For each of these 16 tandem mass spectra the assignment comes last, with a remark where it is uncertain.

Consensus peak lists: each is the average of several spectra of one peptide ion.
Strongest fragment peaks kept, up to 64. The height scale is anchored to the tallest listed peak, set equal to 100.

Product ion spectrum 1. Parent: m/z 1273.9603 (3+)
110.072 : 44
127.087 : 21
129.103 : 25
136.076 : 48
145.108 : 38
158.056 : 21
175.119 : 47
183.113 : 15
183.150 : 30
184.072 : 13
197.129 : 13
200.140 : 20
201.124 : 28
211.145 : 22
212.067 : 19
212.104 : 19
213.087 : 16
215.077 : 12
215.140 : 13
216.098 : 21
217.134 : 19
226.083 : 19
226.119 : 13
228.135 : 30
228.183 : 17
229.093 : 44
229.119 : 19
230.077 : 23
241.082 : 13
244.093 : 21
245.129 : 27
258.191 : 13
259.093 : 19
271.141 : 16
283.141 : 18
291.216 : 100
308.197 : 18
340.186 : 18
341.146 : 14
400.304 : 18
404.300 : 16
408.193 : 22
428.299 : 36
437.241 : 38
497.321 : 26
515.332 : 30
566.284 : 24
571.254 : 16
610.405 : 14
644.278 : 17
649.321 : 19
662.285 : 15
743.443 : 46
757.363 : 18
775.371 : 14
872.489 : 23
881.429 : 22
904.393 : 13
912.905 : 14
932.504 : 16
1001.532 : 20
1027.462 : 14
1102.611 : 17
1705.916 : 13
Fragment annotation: immonium Y 136.08 | y1 175.12 | immonium H 110.07 | whole tag 145.11 | b6-H2O 757.36 | y11 1102.61 | b5-H2O 644.28 | y9 932.50 | b9++ 571.25 | b5 662.29 | b8 1027.46 | b15++ 912.91 | b6 775.37 | y16-CH4SO 1705.92 | b15-NH3++ 904.39
Call: [+144.1021]-DNNSSLHDNINNNNNILPFYIM[+15.9949]GLSMGGNVVLR [highly likely]
Bond coverage: 8 of 32
Stretches of unproven order: D1-S5, H7-D8, I10-N15, I16-M22, G23-L24, S25-L32

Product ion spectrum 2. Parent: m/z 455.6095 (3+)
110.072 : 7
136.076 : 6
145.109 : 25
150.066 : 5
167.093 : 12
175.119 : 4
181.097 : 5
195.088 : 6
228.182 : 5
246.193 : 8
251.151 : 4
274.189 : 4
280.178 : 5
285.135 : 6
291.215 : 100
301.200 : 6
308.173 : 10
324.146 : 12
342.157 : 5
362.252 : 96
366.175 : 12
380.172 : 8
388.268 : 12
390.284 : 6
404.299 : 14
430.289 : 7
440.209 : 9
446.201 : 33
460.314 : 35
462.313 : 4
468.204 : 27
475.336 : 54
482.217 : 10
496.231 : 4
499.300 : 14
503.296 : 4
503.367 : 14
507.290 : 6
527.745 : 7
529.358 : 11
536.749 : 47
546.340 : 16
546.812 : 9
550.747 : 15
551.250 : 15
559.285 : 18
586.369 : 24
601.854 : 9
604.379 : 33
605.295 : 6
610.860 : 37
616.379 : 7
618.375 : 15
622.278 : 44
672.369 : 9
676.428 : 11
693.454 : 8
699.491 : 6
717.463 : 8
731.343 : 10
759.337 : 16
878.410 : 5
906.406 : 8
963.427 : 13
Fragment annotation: y1 291.22 | y6++ 460.31 | b3 446.20 | whole tag 145.11 | b4 559.29 | y8++ 546.34 | y4-NH3 676.43 | y3-NH3 529.36 | b5 672.37 | y4 693.45 | y2-NH3 430.29 | y1-NH3 274.19
Call: [+144.1021]-EGDLLFVRK[+144.1021] [almost certain]
Bond coverage: 5 of 8
Stretches of unproven order: G2-D3, F6-R8

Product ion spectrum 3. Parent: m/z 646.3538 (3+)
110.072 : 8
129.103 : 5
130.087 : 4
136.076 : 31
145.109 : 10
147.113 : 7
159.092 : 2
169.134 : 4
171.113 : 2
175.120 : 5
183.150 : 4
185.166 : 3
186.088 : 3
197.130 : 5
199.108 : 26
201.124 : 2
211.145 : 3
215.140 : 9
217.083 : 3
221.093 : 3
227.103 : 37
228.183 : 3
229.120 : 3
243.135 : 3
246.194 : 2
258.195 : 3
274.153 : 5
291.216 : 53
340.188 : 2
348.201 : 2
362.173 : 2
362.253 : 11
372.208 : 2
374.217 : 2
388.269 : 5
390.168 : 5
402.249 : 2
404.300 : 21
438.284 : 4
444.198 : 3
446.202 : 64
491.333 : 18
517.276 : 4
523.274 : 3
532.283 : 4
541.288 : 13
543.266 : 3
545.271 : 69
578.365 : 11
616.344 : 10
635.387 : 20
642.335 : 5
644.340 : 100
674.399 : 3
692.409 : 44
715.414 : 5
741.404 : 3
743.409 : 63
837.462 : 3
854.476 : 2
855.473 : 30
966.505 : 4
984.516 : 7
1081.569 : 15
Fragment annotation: b5 644.34 | b4 545.27 | b3 446.20 | b6 743.41 | y1 291.22 | y6 692.41 | int PE 227.10 | immonium Y 136.08 | y7 855.47 | int PE-CO 199.11 | y2 404.30 | y5 635.39 | y3 491.33 | y9 1081.57 | y9++ 541.29 | y4 578.37 | whole tag 145.11 | a5 616.34 | y8 984.52 | int PEY 390.17 | a6 715.41 | b1 274.15 | a4 517.28 | y9-H2O++ 532.28 | y8-H2O 966.51 | int LP-CO 183.15 | y6-H2O 674.40 | int LP 211.15 | int YG 221.09 | y7-H2O 837.46 | int LPE 340.19 | int SL 201.12
Call: [+144.1021]-EGDVVVLPEYGGSSLK[+144.1021] [almost certain]
Bond coverage: 14 of 15
Stretches of unproven order: G2-D3

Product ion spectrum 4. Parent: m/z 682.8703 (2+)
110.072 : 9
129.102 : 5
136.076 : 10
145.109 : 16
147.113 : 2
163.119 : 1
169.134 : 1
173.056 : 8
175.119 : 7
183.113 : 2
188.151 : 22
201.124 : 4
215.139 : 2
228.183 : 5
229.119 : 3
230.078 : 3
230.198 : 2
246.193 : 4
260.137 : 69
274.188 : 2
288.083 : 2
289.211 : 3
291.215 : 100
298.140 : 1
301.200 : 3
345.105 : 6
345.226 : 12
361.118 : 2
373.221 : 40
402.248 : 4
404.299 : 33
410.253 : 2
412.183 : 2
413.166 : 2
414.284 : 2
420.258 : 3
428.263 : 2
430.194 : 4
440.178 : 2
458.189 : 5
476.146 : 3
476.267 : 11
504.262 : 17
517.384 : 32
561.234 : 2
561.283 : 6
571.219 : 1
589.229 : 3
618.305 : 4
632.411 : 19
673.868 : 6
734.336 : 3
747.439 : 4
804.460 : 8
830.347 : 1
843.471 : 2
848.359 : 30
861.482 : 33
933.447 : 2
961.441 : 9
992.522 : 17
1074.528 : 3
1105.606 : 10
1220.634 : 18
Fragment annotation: y1 291.22 | b1 260.14 | b2 373.22 | y2 404.30 | y7 861.48 | y3 517.38 | b7 848.36 | y4 632.41 | y8 992.52 | b3 504.26 | whole tag 145.11 | a2 345.23 | a3 476.27 | y9 1105.61 | b8 961.44 | int GD 173.06 | y6 804.46 | b4 561.28 | int GGDD 345.11 | precursor-H2O++ 673.87 | int DL-CO 201.12 | y5 747.44 | b5 618.31 | int DL 229.12 | b9 1074.53 | int GGD 230.08 | a8 933.45 | y7-H2O 843.47 | y1-NH3 274.19 | int GDD 288.08 | int MGGD 361.12 | b7-H2O 830.35
Call: [+144.1021]-DLMGGDDLIK[+144.1021] [almost certain]
Bond coverage: 9 of 9
Stretches of unproven order: none

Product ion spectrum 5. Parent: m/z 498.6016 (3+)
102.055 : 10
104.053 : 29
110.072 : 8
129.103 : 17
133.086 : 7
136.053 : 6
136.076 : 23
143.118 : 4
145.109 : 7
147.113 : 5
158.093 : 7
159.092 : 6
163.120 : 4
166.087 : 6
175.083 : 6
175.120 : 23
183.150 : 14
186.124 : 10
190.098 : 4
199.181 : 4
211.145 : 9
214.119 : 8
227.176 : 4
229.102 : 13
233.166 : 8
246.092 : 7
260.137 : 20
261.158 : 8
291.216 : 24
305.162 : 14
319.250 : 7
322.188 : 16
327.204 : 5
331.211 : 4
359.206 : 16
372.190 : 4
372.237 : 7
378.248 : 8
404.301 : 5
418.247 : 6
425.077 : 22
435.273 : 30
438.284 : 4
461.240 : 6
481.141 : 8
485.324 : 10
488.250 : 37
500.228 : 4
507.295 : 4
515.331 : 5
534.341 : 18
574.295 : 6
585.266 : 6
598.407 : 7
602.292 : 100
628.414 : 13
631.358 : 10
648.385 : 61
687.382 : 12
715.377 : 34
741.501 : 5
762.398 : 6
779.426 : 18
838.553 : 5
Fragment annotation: b4 602.29 | y5 648.39 | b3 488.25 | b5 715.38 | y3 435.27 | immonium M 104.05 | y1 175.12 | b1 260.14 | y4 534.34 | y6 779.43 | y2 322.19 | b2 359.21 | y2-NH3 305.16 | a5 687.38 | y5-NH3 631.36 | int NV-CO 186.12 | immonium E 102.06 | int LF-CO 233.17 | int NV 214.12 | int LF 261.16 | int MN 246.09 | y1-NH3 158.09 | whole tag 145.11 | y6-NH3 762.40 | y3-NH3 418.25 | a4 574.30 | b4-NH3 585.27 | int NVL 327.20 | a2 331.21
Call: [+144.1021]-DVENLMNVLFR [almost certain]
Bond coverage: 10 of 10
Stretches of unproven order: none

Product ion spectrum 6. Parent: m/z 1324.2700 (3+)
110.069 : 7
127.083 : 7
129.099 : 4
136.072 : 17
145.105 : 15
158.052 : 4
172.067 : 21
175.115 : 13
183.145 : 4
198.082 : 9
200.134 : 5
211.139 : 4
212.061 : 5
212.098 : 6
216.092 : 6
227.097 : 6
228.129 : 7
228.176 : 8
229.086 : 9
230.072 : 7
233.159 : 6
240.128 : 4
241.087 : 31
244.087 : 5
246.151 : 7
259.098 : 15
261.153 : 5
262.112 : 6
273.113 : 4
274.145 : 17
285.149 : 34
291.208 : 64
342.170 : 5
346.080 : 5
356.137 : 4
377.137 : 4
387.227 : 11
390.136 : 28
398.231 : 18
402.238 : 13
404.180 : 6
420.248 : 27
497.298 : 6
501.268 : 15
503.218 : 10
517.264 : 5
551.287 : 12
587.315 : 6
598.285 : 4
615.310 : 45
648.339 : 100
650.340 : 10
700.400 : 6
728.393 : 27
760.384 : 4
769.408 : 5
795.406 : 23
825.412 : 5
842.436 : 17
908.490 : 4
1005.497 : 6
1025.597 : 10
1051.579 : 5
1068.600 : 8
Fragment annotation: y4 648.34 | y1 291.21 | b4 615.31 | b5 728.39 | y2 420.25 | y5 795.41 | b1 274.15 | immonium Y 136.07 | b6 842.44 | whole tag 145.11 | b3 501.27 | y2-H2O 402.24 | y3 551.29 | b2 387.23 | int NN 229.09 | int IN 228.13 | int ND 230.07 | a1 246.15 | a4 587.32 | int LF-CO 233.16 | a5 700.40 | b7 1005.50 | int NF 262.11 | b6-NH3 825.41 | int IN-CO 200.13 | int DDD 346.08 | int INN 342.17 | int LF 261.15 | y6 908.49 | int DNF 377.14 | b4-NH3 598.29
Call: [+144.1021]-EINNINYNNNDNNLFLDDDYDDNFLFPMEK[+144.1021] [highly likely]
Bond coverage: 13 of 29
Stretches of unproven order: N8-F24

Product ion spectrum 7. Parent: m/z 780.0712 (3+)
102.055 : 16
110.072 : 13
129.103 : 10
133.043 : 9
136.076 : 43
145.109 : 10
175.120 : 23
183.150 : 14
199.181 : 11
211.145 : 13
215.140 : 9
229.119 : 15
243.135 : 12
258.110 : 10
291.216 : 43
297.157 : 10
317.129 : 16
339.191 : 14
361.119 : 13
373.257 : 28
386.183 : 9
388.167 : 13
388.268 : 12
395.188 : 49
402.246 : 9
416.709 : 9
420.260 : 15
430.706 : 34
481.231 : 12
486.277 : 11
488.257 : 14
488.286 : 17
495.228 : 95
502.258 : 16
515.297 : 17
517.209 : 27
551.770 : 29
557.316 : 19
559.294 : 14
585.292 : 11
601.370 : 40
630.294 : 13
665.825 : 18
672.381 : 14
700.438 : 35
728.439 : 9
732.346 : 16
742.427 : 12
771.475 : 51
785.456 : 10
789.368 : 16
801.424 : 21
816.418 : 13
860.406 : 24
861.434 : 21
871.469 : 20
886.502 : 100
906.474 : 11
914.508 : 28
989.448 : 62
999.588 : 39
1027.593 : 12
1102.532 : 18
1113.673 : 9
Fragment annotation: y1 291.22 | immonium Y 136.08 | b6 871.47 | y3 557.32 | b3 515.30 | immonium E 102.06 | y2 420.26 | y5 816.42 | immonium H 110.07 | b5 742.43 | whole tag 145.11 | immonium C(cam) 133.04 | y2-H2O 402.25
Call: [+144.1021]-EQLVQELFDYLC[+57.0215]VHEK[+144.1021] [highly likely]
Bond coverage: 7 of 15
Stretches of unproven order: E1-L3, V4-Q5, L7-L11, C12-V13

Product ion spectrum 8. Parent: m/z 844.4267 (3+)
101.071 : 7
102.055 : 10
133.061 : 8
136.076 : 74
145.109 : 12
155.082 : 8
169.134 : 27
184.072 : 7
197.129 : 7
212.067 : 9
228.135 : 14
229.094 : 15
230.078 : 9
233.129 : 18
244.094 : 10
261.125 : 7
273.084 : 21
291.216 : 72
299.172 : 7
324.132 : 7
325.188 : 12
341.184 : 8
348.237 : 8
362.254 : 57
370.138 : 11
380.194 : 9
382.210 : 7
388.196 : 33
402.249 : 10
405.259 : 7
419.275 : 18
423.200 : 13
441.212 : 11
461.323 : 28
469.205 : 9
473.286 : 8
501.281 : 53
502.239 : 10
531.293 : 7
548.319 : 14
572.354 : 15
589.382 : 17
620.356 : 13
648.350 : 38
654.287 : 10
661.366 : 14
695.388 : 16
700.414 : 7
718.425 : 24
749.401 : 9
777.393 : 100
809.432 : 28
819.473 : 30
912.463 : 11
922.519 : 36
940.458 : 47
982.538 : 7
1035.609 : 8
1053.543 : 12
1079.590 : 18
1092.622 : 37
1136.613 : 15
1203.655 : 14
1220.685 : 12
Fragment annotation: b6 777.39 | immonium Y 136.08 | y1 291.22 | y2 362.25 | b4 501.28 | b7 940.46 | b5 648.35 | b3 388.20 | y6 819.47 | y3 461.32 | y5 718.43 | int PY-CO 233.13 | y8 1079.59 | y4 589.38 | y4-NH3 572.35 | int NN 229.09 | y9 1136.61 | int LN 228.14 | a5 620.36 | b8 1053.54 | whole tag 145.11 | a7 912.46 | immonium E 102.06 | a6 749.40 | int GP 155.08 | a4 473.29 | y7 982.54 | int QVA 299.17 | y5-H2O 700.41 | int PY 261.13 | immonium Q 101.07 | y8-H2O++ 531.29
Call: [+144.1021]-GGELFEYLNNNGPYTEQVAK[+144.1021] [almost certain]
Bond coverage: 15 of 19
Stretches of unproven order: G1-E3

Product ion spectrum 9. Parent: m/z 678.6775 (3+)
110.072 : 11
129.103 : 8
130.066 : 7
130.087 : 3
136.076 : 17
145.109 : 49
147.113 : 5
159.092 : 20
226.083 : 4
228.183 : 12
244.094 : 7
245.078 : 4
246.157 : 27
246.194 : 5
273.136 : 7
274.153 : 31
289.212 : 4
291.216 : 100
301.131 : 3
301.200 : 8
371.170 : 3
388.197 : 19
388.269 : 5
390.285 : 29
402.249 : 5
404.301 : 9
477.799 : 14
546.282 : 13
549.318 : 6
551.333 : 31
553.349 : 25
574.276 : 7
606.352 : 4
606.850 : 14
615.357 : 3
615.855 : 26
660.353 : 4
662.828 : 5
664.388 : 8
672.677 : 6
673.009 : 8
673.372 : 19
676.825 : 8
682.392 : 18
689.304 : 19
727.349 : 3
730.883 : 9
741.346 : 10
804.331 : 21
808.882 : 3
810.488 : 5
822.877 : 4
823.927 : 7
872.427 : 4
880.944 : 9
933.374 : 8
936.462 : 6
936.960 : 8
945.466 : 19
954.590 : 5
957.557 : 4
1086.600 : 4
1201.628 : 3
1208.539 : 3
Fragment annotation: y1 291.22 | whole tag 145.11 | y6++ 551.33 | b1 274.15 | y2 390.29 | a1 246.16 | y7++ 615.86 | y3 553.35 | b5 804.33 | immonium W 159.09 | y8++ 673.37 | b4 689.30 | b2 388.20 | y4 682.39 | immonium Y 136.08 | y7-H2O++ 606.85 | y5++ 477.80 | a3 546.28 | b9++ 741.35 | y9++ 730.88 | y11++ 880.94 | precursor-NH3+++ 673.01 | b8++ 676.83 | b6 933.37 | y4-H2O 664.39 | b3 574.28 | int NW-CO 273.14 | y10++ 823.93 | int EFK[+144.1021] 549.32 | precursor-H2O+++ 672.68 | y5 954.59 | int K[+144.1021]E 402.25 | int DE 245.08 | b10++ 822.88 | b2-NH3 371.17 | int NW 301.13
Call: [+144.1021]-ENWDDEFK[+144.1021]EYVK[+144.1021] [almost certain]
Bond coverage: 11 of 11
Stretches of unproven order: none

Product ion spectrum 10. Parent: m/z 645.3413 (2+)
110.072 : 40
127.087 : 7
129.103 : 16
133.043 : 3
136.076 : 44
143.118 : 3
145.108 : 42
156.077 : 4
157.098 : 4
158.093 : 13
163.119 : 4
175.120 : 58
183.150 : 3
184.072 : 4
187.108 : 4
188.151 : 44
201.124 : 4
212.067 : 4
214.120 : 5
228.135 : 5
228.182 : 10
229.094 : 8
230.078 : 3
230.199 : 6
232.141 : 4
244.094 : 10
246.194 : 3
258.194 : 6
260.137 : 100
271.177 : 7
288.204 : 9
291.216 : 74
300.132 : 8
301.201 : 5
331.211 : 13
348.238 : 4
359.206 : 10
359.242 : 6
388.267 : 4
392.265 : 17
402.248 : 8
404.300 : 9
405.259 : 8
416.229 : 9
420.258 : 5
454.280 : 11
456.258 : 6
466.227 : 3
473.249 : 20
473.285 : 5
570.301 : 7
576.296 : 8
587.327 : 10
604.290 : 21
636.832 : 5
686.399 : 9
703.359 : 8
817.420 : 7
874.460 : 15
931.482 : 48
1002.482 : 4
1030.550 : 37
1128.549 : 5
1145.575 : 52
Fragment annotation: b1 260.14 | y1 175.12 | y9 931.48 | whole tag 145.11 | y10 1030.55 | b5 604.29 | b4 473.25 | int VG-CO 129.10 | y8 874.46 | y1-NH3 158.09 | a2 331.21 | b2 359.21 | y5 587.33 | b3 416.23 | y6 686.40 | y2 288.20 | b6 703.36 | a5 576.30 | int NN 229.09 | int NNA 300.13 | y2-NH3 271.18 | y5-NH3 570.30 | y4-NH3 456.26 | y3 359.24 | int VN 214.12 | y4 473.29 | precursor-NH3++ 636.83 | a1 232.14 | b9 1002.48 | int VG 157.10
Call: [+144.1021]-DVGGMVNNAIR [almost certain]
Bond coverage: 10 of 10
Stretches of unproven order: none

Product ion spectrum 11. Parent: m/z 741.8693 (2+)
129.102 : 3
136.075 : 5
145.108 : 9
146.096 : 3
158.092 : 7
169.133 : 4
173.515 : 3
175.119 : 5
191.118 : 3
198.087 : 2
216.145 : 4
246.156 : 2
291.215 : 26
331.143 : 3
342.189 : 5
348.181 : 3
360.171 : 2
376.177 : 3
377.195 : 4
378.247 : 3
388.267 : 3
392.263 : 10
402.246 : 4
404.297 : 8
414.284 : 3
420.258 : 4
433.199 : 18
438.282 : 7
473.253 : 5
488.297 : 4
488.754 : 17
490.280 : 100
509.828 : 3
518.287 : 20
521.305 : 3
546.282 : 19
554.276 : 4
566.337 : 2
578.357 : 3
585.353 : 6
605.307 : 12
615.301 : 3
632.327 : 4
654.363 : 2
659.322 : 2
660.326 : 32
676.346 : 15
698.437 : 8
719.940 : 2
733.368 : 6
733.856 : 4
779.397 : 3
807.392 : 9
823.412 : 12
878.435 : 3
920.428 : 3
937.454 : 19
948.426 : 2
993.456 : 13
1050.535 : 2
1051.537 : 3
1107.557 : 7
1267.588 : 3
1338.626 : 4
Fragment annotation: y4 490.28 | b5 660.33 | a4 518.29 | y8 937.45 | b4 546.28 | b3 433.20 | y6 676.35 | b8 993.46 | y7 823.41 | y5 605.31 | whole tag 145.11 | b6 807.39 | y1-NH3 158.09 | y10 1107.56 | y4-NH3 473.25 | y1 175.12 | b1 216.15 | a5 632.33 | y3 377.20 | a2 348.18 | b7 878.44 | b2 376.18 | a6 779.40 | y11 1267.59 | int C[+57.0215]GL 331.14 | y8-NH3 920.43 | y9 M+1 1051.54 | y9 1050.54 | y6-NH3 659.32 | y2 246.16 | y3-NH3 360.17
Call: [+144.1021]-AC[+57.0215]GLNFADLMAR [almost certain]
Bond coverage: 11 of 11
Stretches of unproven order: none

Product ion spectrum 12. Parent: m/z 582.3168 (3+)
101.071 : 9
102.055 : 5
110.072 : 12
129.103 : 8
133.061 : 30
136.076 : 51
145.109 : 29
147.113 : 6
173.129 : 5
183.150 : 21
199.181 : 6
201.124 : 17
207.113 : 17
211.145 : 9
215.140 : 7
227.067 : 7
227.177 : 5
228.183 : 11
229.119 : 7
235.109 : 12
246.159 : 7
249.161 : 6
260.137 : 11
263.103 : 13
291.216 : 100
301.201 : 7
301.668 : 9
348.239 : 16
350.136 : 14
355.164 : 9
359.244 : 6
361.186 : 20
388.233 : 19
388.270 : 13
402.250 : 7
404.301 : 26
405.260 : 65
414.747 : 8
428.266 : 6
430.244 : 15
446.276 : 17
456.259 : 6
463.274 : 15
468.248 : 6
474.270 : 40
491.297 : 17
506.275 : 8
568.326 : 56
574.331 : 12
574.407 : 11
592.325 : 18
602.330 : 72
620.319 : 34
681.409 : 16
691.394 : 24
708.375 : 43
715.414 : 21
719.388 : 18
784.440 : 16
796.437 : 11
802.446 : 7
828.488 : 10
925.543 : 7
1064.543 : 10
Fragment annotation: y1 291.22 | b4 602.33 | y2 405.26 | y3 568.33 | immonium Y 136.08 | b3 474.27 | whole tag 145.11 | b5 715.41 | b2 361.19 | y2-NH3 388.23 | int LS 201.12 | a3 446.28 | int SF-CO 207.11 | y4 681.41 | b6-H2O 784.44 | int SFD 350.14 | int FD 263.10 | int SF 235.11 | a4 574.33 | y5 796.44 | b1 260.14 | b8 1064.54 | immonium Q 101.07 | int TL 215.14 | int DL 229.12 | b6 802.45 | b3-H2O 456.26 | int LS-CO 173.13
Call: [+144.1021]-DTLQLSFDLYNK[+144.1021] [almost certain]
Bond coverage: 11 of 11
Stretches of unproven order: none

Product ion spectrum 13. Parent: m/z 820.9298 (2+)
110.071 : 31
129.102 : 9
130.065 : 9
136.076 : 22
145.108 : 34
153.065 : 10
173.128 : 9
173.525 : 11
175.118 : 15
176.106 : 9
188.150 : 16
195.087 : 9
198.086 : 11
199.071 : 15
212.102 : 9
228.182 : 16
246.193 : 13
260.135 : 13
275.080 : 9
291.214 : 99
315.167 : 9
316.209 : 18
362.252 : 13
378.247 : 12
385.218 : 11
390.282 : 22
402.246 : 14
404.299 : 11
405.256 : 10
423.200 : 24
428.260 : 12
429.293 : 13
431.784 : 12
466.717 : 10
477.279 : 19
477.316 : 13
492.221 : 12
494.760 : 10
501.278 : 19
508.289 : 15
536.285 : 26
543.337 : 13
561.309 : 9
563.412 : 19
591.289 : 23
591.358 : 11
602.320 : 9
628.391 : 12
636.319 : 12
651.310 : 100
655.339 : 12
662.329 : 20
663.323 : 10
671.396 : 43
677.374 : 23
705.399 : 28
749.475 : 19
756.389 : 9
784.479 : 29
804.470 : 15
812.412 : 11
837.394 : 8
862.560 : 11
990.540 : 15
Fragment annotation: b4 651.31 | y1 291.21 | whole tag 145.11 | y5 705.40 | b3 536.29 | b2 423.20 | y2 390.28 | immonium Y 136.08 | a3 508.29 | y7 990.54 | y6 804.47 | y3 477.32 | b1 260.14 | y4 591.36 | precursor-NH3++ 812.41 | b5 837.39
Call: [+144.1021]-DYLDWVNNSVK[+144.1021] [almost certain]
Bond coverage: 10 of 10
Stretches of unproven order: none

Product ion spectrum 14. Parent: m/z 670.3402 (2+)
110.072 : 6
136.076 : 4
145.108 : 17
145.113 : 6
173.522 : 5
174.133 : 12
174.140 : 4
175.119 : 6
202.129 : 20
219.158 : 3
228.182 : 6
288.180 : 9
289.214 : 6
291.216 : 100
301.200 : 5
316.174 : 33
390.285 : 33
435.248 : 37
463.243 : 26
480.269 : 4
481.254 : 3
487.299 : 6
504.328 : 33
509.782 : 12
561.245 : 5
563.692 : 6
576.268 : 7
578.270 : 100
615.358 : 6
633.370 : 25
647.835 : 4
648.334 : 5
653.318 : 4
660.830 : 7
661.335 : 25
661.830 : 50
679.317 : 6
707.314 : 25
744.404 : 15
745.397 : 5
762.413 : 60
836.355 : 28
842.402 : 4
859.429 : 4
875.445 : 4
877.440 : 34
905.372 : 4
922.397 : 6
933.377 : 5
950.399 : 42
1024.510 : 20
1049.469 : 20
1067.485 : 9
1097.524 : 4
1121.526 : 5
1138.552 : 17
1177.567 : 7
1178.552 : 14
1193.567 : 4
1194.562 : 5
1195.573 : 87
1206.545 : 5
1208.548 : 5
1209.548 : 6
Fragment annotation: b4 578.27 | y1 291.22 | y5 762.41 | precursor-NH3++ 661.83 | b7 950.40 | a3 435.25 | y6 877.44 | y2 390.29 | b2 316.17 | y3 504.33 | b6 836.36 | b3 463.24 | precursor-H2O++ 661.34 | y4 633.37 | b5 707.31 | b8 1049.47 | y7 1024.51 | b1 202.13 | whole tag 145.11 | y8 1138.55 | y5-H2O 744.40 | a2 288.18 | a5 679.32 | a7 922.40 | y3-NH3 487.30 | y4-H2O 615.36 | b4-NH3 561.25 | y5-H2O M+1 745.40 | y8-NH3 1121.53 | b7-NH3 933.38 | y6-H2O 859.43
Call: [+144.1021]-GNFDEENVK[+144.1021] [almost certain]
Bond coverage: 8 of 8
Stretches of unproven order: none

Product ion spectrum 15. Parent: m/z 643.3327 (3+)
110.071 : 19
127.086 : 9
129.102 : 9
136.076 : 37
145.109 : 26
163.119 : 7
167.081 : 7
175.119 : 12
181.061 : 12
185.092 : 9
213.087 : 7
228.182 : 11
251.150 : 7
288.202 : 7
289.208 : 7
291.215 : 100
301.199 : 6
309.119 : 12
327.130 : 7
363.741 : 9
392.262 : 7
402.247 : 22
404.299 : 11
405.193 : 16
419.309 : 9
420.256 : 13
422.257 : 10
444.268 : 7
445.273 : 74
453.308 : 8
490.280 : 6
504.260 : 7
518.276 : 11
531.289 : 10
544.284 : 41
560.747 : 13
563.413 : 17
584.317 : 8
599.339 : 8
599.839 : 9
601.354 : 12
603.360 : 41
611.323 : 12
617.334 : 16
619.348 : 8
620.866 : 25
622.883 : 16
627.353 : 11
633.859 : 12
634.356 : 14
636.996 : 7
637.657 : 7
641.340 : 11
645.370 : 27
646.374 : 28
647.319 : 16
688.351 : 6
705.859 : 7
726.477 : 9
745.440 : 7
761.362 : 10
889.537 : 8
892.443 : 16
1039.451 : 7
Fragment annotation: y1 291.22 | y4++ 445.27 | immonium Y 136.08 | whole tag 145.11 | y2 563.41 | b4 647.32 | b2 405.19 | y7++ 641.34 | b3 518.28 | b5 761.36 | y3++ 363.74 | y3 726.48 | y6++ 584.32 | y4 889.54 | int YYK[+144.1021] 599.34 | precursor-NH3+++ 637.66 | b7 1039.45 | y8++ 705.86 | a3 490.28
Call: [+144.1021]-EMIENYDYYK[+144.1021]K[+144.1021] [almost certain]
Bond coverage: 8 of 10
Stretches of unproven order: E1-M2, Y6-D7

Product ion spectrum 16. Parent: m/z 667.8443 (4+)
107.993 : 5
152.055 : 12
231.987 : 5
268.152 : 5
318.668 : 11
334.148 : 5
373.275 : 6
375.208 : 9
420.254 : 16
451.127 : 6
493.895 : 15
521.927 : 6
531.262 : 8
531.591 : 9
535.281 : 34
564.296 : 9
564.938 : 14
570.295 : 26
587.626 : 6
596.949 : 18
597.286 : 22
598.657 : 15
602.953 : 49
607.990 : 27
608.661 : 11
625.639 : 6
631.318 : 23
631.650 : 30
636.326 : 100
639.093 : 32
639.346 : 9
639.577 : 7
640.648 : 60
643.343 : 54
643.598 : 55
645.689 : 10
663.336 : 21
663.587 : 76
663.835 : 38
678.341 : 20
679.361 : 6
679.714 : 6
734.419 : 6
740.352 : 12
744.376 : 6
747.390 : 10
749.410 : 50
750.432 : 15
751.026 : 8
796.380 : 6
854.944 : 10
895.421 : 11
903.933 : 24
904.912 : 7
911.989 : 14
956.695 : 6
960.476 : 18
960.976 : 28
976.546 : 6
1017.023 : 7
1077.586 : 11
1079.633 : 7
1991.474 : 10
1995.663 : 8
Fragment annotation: y4 636.33 | precursor-NH3++++ 663.59 | b14+++ 640.65 | precursor-H3PO4++++ M+1 643.60 | precursor-H3PO4++++ 643.34 | y5 749.41 | b13+++ 602.95 | precursor-NH3++++ M+1 663.84 | y3 535.28 | b14++ M+1 960.98 | b13++ 903.93 | precursor-H2O++++ 663.34 | b15+++ 678.34 | b14++ 960.48 | y2 420.25 | b12+++ 564.94 | b13-NH3++ 895.42 | y4++ 318.67 | y8 1077.59 | b13-H3PO4++ 854.94 | b11-H3PO4++ 747.39 | b11+++ M+1 531.59 | y5++ 375.21 | b11+++ 531.26 | b15++ 1017.02 | b11++ 796.38 | y7 976.55
Call: [+144.1021]-GDK[+144.1021]TNIS[+79.9663]QEHITNILTDEK[+144.1021] [about even]; else [+144.1021]-GDK[+144.1021]T[+79.9663]NISQEHITNILTDEK[+144.1021] [less likely]
Localization is not certain.

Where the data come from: The sample comes from Plasmodium falciparum. Precursors were fragmented using HCD.